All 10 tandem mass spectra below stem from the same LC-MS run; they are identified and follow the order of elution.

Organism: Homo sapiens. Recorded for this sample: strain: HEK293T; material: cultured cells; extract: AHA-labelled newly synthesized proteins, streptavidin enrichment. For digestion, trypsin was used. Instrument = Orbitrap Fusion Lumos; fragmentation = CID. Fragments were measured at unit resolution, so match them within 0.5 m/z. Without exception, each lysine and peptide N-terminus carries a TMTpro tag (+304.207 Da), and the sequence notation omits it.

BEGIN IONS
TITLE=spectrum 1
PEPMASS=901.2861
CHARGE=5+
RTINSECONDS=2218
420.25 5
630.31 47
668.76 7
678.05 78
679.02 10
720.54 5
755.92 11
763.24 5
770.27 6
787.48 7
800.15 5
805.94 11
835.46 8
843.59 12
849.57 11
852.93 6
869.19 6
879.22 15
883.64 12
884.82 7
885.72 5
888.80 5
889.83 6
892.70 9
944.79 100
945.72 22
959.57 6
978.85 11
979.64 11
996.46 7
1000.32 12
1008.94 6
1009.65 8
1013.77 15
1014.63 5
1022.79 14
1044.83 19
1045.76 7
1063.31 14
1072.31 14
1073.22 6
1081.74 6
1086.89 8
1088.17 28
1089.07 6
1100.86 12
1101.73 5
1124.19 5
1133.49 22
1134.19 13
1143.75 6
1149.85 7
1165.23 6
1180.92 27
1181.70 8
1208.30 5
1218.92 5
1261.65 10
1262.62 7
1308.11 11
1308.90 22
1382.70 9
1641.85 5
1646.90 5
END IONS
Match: TDTNVSKPSFAAESVGQSAEPPKPSVEPALQQHR
Match confidence: high
Next best: none in contention
Mass error: -1.8 ppm
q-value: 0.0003
Protein match: BCL-6 corepressor (BCOR, Q6W2J9)
Position in protein: 817-850
Stretches of unproven order: T1-V5, S6-K7, P8-A11, E13-S14, A19-E20, P21-K23, P24-E27, P28-R34
Peak assignments:
* 944.79 = y(14)²⁺
* 678.05 = b(7)²⁺
* 1088.17 = y(17)²⁺
* 1180.92 = y(19)²⁺
* 879.22 = b(11)²⁺
* 1022.79 = b(14)²⁺
* 1072.31 = b(15)²⁺
* 1100.86 = b(16)²⁺
* 843.59 = b(10)²⁺ or y(21)-H2O³⁺
* 1308.11 = b(20)²⁺
* 978.85 = b(13)²⁺ or y(8)
* 849.57 = y(7)
* 1261.65 = y(11)
* 892.70 = y(22)³⁺
* 835.46 = b(5)
* 1262.62 = y(11) M+1
* 1208.30 = b(18)²⁺

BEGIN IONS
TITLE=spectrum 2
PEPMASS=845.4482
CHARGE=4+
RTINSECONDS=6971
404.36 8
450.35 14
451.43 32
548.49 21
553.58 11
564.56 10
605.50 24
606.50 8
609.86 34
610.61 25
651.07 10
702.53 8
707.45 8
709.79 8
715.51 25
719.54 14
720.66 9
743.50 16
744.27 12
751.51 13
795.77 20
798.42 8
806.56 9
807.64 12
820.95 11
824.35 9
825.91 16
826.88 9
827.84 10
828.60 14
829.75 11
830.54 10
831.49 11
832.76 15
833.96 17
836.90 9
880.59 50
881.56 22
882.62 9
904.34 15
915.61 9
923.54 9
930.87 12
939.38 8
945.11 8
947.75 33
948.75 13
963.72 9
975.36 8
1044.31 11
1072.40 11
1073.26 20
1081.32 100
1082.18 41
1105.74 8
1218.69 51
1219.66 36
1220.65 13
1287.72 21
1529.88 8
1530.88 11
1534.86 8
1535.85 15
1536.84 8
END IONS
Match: M[+15.9949]SLVEPQIPGISIPTDTSNMDLNGPK
Match confidence: high
Next best: none in contention
Mass error: -2.1 ppm
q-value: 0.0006
Protein match: Exosome complex exonuclease RRP44 (DIS3, Q9Y2L1)
Position in protein: 925-950
Stretches of unproven order: M1-V4, P6-Q7, P9-S12, I13-D21
Peak assignments:
* 1081.32 = y(18)²⁺
* 1218.69 = b(8)
* 880.59 = b(5)
* 1219.66 = b(8) M+1
* 609.86 = b(8)²⁺
* 947.75 = y(15)²⁺ or y(6)
* 451.43 = y(1)
* 605.50 = y(3)
* 881.56 = b(5) M+1
* 548.49 = y(2)
* 904.34 = y(14)²⁺
* 832.76 = y(5)
* 719.54 = y(4)
* 751.51 = b(4)
* 702.53 = y(4)-NH3
* 606.50 = y(3) M+1
* 1105.74 = b(7)

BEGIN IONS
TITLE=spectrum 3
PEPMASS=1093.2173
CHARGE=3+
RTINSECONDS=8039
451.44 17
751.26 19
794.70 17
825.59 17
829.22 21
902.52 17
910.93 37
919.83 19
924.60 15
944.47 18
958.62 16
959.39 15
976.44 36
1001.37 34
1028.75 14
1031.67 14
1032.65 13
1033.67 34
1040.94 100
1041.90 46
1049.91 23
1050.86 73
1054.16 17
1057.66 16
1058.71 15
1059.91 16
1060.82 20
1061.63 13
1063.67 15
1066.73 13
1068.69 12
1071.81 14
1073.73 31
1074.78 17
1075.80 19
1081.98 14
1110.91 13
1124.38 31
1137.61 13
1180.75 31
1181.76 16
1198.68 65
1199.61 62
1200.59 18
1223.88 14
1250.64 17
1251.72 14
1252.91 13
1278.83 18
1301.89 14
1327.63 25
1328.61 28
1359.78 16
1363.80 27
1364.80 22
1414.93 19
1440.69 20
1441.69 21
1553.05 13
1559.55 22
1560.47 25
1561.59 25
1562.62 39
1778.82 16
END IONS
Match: EFEDVVNILHSSYLEPTSVTNFNYR
Match confidence: high
Next best: none in contention
Mass error: +1.1 ppm
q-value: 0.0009
Protein match: Protein TASOR (TASOR, Q9UK61)
Position in protein: 122-146
Stretches of unproven order: E1-D4, V6-N7, S12-Y13, P16-R25
Peak assignments:
* 1040.94 = b(15)²⁺
* 1198.68 = y(10)
* 1199.61 = y(10) M+1
* 976.44 = b(14)²⁺
* 1363.80 = b(9)
* 1327.63 = y(11)
* 1364.80 = b(9) M+1
* 1441.69 = y(12) M+1
* 1440.69 = y(12)
* 751.26 = b(10)²⁺
* 919.83 = b(13)²⁺
* 1250.64 = b(8)
* 794.70 = b(11)²⁺
* 825.59 = b(4)
* 924.60 = b(5)
* 1223.88 = b(19)-H2O²⁺
* 1031.67 = b(15)-H2O²⁺
* 1251.72 = b(8) M+1
* 1137.61 = b(7)

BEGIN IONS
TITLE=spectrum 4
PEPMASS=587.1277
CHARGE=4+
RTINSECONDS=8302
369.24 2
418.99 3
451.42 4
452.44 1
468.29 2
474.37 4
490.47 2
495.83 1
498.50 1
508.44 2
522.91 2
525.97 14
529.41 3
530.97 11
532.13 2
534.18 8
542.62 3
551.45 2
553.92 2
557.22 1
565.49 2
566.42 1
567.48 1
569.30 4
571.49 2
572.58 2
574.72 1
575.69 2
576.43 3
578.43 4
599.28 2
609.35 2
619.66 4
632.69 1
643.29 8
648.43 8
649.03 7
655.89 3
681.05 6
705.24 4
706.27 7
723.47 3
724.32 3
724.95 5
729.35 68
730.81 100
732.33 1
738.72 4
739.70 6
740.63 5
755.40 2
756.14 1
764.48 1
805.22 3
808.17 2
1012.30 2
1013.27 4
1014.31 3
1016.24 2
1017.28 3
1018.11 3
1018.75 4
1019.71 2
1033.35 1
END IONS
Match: KVVDFLLKAIMR
Match confidence: very high
Next best: none in contention
Mass error: -1.4 ppm
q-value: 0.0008
Protein match: Lysophosphatidylcholine acyltransferase 1 (LPCAT1, Q8NF37)
Position in protein: 93-104
Stretches of unproven order: V2-D4, F5-L6, L7-A9, I10-R12
Peak assignments:
* 525.97 = b(4)²⁺
* 530.97 = y(11)-H2O³⁺
* 643.29 = b(9)³⁺
* 648.43 = y(8)²⁺
* 655.89 = b(6)²⁺
* 805.22 = y(11)²⁺

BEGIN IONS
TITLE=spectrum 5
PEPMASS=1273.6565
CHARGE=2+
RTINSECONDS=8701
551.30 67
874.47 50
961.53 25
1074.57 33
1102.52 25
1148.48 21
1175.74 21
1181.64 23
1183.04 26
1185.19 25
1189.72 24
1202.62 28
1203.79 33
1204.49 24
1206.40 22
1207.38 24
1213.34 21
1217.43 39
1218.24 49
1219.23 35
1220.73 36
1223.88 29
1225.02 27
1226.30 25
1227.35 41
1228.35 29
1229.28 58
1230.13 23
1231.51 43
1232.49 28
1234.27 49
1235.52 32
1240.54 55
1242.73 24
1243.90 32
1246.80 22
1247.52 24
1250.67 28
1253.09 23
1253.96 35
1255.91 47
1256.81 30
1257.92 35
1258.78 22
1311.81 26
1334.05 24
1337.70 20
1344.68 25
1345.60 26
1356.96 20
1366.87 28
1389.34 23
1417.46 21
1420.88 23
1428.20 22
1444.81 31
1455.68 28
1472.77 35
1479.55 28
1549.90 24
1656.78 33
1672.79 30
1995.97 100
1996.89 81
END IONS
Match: MDPLEAIQLELDTVNAQADR
Match confidence: high
Next best: none in contention
Mass error: -1.3 ppm
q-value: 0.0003
Protein match: Testis-specific Y-encoded-like protein 1 (TSPYL1, Q9H0U9)
Position in protein: 229-248
Stretches of unproven order: M1-D2, P3-E5, L11-D12, T13-R20
Peak assignments:
* 1995.97 = y(18)
* 1996.89 = y(18) M+1
* 551.30 = b(2)
* 874.47 = y(8)
* 1231.51 = y(11)
* 1472.77 = y(13)
* 1656.78 = y(15)
* 1074.57 = b(7)
* 1444.81 = b(10)
* 1672.79 = b(12)
* 1232.49 = y(11) M+1
* 1455.68 = y(13)-NH3
* 1202.62 = b(8)
* 1345.60 = y(12) M+1
* 1344.68 = y(12)
* 1102.52 = y(10)
* 961.53 = b(6)

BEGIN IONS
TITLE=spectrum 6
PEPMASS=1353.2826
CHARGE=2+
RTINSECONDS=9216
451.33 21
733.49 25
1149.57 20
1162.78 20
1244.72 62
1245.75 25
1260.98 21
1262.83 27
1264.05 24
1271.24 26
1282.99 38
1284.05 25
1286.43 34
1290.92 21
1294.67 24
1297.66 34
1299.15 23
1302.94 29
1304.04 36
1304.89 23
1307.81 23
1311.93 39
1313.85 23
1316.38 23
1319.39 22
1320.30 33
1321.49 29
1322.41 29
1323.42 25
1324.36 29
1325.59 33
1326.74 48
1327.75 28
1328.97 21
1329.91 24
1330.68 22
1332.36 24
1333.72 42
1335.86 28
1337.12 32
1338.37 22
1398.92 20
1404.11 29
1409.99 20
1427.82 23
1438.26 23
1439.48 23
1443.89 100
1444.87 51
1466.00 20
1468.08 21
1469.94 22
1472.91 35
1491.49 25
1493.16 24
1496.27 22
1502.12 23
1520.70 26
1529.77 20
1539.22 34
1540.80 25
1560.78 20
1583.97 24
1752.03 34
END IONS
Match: DVVDLSESLPLAEELNLLK
Match confidence: high
Next best: none in contention
Mass error: +4.1 ppm
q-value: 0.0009
Protein match: ATPase family AAA domain-containing protein 5 (ATAD5, Q96QE3)
Position in protein: 212-230
Stretches of unproven order: D1-D4, L5-S8, P10-L11, E13-L18
Peak assignments:
* 1443.89 = y(10)
* 1244.72 = b(9)-H2O
* 1444.87 = y(10) M+1
* 1472.91 = b(11)
* 1262.83 = b(9)
* 1245.75 = b(9)-H2O M+1
* 733.49 = b(4)
* 1329.91 = y(9)-NH3
* 451.33 = y(1)
* 1149.57 = b(8)
* 1162.78 = y(7)

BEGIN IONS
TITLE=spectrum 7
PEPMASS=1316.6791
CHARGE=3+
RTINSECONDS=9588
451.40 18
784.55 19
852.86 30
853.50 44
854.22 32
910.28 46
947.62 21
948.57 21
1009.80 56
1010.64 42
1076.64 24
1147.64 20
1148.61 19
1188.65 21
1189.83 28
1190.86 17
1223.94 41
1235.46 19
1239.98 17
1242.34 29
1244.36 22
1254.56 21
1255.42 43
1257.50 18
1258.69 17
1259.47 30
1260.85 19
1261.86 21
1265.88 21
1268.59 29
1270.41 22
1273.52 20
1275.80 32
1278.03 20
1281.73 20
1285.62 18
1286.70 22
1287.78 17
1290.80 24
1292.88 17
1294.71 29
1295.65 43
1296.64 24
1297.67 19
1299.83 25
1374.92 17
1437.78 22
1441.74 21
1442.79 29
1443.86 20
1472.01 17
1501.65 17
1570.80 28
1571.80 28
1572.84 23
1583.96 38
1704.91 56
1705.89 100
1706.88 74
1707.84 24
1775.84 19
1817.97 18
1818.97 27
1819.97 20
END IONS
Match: GVEEQTQAFFEGFNEILPQQYLQYFDAK
Match confidence: high
Next best: none in contention
Mass error: +6.1 ppm
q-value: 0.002
Protein match: E3 ubiquitin-protein ligase Itchy homolog (ITCH, Q96J02)
Position in protein: 749-776
Stretches of unproven order: G1-Q7, G12-E15, P18-Q19, Q20-Y21, L22-Q23, F25-A27
Peak assignments:
* 1704.91 = y(11)
* 1009.80 = b(15)²⁺
* 852.86 = y(11)²⁺
* 1294.71 = b(9)
* 1189.83 = y(17)²⁺
* 1571.80 = b(11) M+1
* 1570.80 = b(11)
* 1076.64 = b(7)
* 947.62 = y(5)
* 1254.56 = y(18)²⁺
* 1188.65 = y(7)
* 1441.74 = b(10)
* 1147.64 = b(8)
* 784.55 = y(4)
* 1235.46 = b(19)²⁺
* 1817.97 = y(12)
* 451.40 = y(1)
* 1501.65 = b(23)²⁺

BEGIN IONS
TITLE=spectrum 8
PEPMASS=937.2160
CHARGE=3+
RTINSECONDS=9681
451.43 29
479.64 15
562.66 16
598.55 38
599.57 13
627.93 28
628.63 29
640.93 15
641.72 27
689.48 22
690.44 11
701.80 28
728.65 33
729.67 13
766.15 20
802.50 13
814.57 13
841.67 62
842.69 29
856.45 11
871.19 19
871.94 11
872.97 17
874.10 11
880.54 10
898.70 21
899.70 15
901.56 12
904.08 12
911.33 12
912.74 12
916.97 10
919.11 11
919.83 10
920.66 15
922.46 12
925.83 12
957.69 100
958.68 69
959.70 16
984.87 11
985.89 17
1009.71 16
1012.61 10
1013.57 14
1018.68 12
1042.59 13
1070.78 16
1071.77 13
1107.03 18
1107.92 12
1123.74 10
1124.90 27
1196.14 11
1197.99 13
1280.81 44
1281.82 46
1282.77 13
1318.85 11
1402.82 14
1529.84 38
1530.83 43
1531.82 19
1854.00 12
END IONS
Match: VNPILGPQMFQPILPYVFK
Match confidence: very high
Next best: none in contention
Mass error: +0.0 ppm
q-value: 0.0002
Protein match: Importin-11 (IPO11, Q9UI26)
Position in protein: 758-776
Stretches of unproven order: V1-I4, P7-Q8, P12-I13, P15-V17
Peak assignments:
* 957.69 = y(5)
* 958.68 = y(5) M+1
* 841.67 = b(5)
* 1280.81 = y(8)
* 1530.83 = b(11) M+1
* 598.55 = y(2)
* 1529.84 = b(11)
* 728.65 = b(4)
* 451.43 = y(1)
* 842.69 = b(5) M+1
* 627.93 = b(9)²⁺
* 701.80 = b(10)²⁺
* 898.70 = b(6)
* 1107.03 = b(17)²⁺
* 1070.78 = y(6)
* 899.70 = b(6) M+1
* 479.64 = y(5)²⁺
* 599.57 = y(2) M+1
* 1071.77 = y(6) M+1
* 729.67 = b(4) M+1
* 1123.74 = b(8)

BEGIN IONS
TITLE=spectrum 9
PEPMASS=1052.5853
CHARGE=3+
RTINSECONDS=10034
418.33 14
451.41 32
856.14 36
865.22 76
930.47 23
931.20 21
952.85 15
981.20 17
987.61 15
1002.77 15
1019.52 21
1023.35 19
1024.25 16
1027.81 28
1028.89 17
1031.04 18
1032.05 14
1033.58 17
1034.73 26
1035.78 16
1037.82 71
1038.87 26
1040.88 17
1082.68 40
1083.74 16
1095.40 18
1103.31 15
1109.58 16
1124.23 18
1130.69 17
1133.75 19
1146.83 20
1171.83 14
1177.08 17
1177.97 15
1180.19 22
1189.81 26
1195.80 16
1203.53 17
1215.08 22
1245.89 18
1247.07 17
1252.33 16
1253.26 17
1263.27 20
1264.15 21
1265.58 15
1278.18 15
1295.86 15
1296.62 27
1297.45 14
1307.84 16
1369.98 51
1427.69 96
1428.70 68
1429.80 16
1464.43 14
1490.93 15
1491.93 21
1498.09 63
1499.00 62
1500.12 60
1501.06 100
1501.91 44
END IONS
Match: IFTMGIDLTKPFEYLFATGNLR
Match confidence: very high
Next best: none in contention
Mass error: -1.4 ppm
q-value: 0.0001
Protein match: DNA-directed RNA polymerase I subunit RPA2 (POLR1B, Q9H9Y6)
Position in protein: 419-440
Stretches of unproven order: F2-T3, G5-I6, P11-L15, A17-R22
Peak assignments:
* 1427.69 = y(12)
* 865.22 = b(10)²⁺
* 1037.82 = y(15)²⁺
* 1428.70 = y(12) M+1
* 1369.98 = y(21)²⁺
* 1082.68 = b(7)
* 1296.62 = b(9)
* 1189.81 = b(15)²⁺
* 930.47 = y(13)²⁺
* 1180.19 = y(18)²⁺
* 1263.27 = b(16)²⁺
* 1124.23 = b(14)-H2O²⁺
* 1095.40 = y(16)²⁺
* 1245.89 = y(19)²⁺
* 981.20 = y(14)²⁺
* 1083.74 = b(7) M+1
* 1195.80 = b(8)
* 418.33 = b(1)
* 1297.45 = b(9) M+1

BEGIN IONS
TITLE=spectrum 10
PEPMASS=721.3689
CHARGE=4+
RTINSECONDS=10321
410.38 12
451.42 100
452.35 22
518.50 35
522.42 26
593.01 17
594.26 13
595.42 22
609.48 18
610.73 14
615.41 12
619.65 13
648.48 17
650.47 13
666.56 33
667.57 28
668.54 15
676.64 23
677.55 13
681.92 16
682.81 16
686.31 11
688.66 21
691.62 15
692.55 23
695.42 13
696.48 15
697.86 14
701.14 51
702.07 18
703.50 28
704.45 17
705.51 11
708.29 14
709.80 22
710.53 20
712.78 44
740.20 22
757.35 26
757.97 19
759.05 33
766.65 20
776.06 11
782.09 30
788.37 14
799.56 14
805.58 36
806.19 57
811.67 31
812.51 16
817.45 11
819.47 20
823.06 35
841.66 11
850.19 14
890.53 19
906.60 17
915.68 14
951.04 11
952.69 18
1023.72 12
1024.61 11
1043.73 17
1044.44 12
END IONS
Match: DNWVSFMDTMLQMSILGSAK
Match confidence: high
Next best: none in contention
Mass error: -7.2 ppm
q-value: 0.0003
Protein match: Fatty acid synthase (FASN, P49327)
Position in protein: 1024-1043
Stretches of unproven order: D1-V4, D8-T9, Q12-M13, S14-L16
Peak assignments:
* 451.42 = y(1)
* 701.14 = b(9)²⁺
* 823.06 = b(11)²⁺
* 666.56 = y(4)
* 522.42 = y(2)
* 676.64 = y(10)²⁺
* 452.35 = y(1) M+1
* 819.47 = b(4)
* 766.65 = b(10)²⁺
* 952.69 = b(13)²⁺
* 609.48 = y(3)
* 906.60 = b(5)
* 648.48 = y(4)-H2O
* 915.68 = y(14)²⁺
* 850.19 = y(13)²⁺